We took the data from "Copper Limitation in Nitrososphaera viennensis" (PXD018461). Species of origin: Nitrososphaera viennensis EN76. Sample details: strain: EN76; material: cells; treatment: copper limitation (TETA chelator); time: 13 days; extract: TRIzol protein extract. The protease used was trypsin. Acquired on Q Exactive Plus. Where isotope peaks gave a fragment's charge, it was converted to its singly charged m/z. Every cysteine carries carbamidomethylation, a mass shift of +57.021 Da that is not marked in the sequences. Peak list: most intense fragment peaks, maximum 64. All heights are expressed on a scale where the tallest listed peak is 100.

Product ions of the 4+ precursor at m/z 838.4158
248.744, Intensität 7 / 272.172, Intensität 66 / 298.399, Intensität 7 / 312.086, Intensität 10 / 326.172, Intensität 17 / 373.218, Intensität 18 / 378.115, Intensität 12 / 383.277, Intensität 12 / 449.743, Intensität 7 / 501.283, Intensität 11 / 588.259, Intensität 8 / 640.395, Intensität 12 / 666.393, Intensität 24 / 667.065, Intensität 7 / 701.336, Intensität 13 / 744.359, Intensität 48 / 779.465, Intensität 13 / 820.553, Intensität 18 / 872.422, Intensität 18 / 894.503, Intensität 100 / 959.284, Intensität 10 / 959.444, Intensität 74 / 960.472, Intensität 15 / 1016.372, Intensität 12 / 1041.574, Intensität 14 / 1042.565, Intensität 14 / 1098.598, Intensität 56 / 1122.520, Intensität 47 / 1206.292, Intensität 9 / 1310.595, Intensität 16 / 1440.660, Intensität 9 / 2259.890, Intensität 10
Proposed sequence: LLRPADLDFGPIDMMIIESTYSQNEQTPR (prob. 99%)
Modified residues: none
Theoretical neutral mass: 3349.6323 Da
Precursor mass error: +0.5 ppm
Explained intensity: 78%
Bonds covered: 14 of 28
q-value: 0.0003
Species: Nitrososphaera viennensis
Observed mass: 3349.634 Da
Order not fixed by the main ion series: L1-R3, P4-D6, P11-E18, S19-T20, N24-E25, P28-R29
What each peak is:
248.744, Intensität 7 none / 272.172, Intensität 66 y2 / 298.399, Intensität 7 none / 312.086, Intensität 10 none / 326.172, Intensität 17 PID internal / 373.218, Intensität 18 y3 / 378.115, Intensität 12 DMM internal / 383.277, Intensität 12 b3 / 449.743, Intensität 7 none / 501.283, Intensität 11 y4 / 588.259, Intensität 8 none / 640.395, Intensität 12 none / 666.393, Intensität 24 b6 / 667.065, Intensität 7 none / 701.336, Intensität 13 PIDMMI internal / 744.359, Intensität 48 y6 / 779.465, Intensität 13 b7 / 820.553, Intensität 18 none / 872.422, Intensität 18 y7 / 894.503, Intensität 100 b8 / 959.284, Intensität 10 none / 959.444, Intensität 74 y8 / 960.472, Intensität 15 none / 1016.372, Intensität 12 none / 1041.574, Intensität 14 b9 / 1042.565, Intensität 14 none / 1098.598, Intensität 56 b10 / 1122.520, Intensität 47 y9 / 1206.292, Intensität 9 none / 1310.595, Intensität 16 y11 / 1440.660, Intensität 9 none / 2259.890, Intensität 10 none